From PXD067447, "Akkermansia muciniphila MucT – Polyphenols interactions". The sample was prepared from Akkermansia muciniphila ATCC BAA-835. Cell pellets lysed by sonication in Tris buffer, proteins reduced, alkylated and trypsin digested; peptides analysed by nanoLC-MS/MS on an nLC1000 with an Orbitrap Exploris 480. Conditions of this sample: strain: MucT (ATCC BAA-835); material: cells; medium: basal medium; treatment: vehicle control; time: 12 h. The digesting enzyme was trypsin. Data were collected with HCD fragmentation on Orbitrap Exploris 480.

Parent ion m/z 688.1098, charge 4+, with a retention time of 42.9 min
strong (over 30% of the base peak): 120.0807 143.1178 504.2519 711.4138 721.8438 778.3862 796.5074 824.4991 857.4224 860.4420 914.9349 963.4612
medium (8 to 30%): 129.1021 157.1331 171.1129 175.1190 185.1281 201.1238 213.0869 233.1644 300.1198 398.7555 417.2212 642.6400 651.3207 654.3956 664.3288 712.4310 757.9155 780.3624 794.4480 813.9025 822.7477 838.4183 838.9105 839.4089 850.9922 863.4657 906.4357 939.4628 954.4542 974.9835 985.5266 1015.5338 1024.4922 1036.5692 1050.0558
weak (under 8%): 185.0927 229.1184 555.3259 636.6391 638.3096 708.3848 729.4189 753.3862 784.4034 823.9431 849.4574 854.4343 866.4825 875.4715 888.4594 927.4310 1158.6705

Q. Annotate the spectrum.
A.
  175.1190 y1+ +R
  417.2212 y4+ +GGQ
  504.2519 y5+ +S
  651.3207 y6+ +F
  780.3624 y7+ +E
  927.4310 y8+ +F
  1024.4922 y9+ +P
  664.3288 y11++ +RF
  721.8438 y12++ +D
  778.3862 y13++ +I
  813.9025 y14++ +A
  857.4224 y15++ +S
  914.9349 y16++ +D
  963.4612 y17++ +P
  642.6400 y17+++
  784.4034 y21+++
  822.7477 y22+++ +D
  860.4420 y23+++ +L
  171.1129 b2+ +GL
  555.3259 b5+ +LDR
  654.3956 b6+ +V
  711.4138 b7+ +G
  824.4991 b8+ +L
  1036.5692 b10+ +PD
  863.4657 b16++
  985.5266 b18++ +PF
  1050.0558 b19++ +E
  954.4542 y17-H2O++
  143.1178 a2+
  796.5074 a8+
  157.1331 int(AI-CO)
  185.0927 int(PD-CO)
  185.1281 int(AI)
  201.1238 int(LD-CO)
  213.0869 int(PD)
  229.1184 int(LD)
  300.1198 int(PDS)
  120.0807 immonium F

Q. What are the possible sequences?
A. GLLDRVGLPDSAIDRFPFEFSGGQR
Confidence in the match: 99%
Also possible: none

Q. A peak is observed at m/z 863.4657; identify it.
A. You are looking at b16++ at m/z 863.4657, which corresponds to the first 16 residues (GLLDRVGLPDSAIDRF), charge 2+.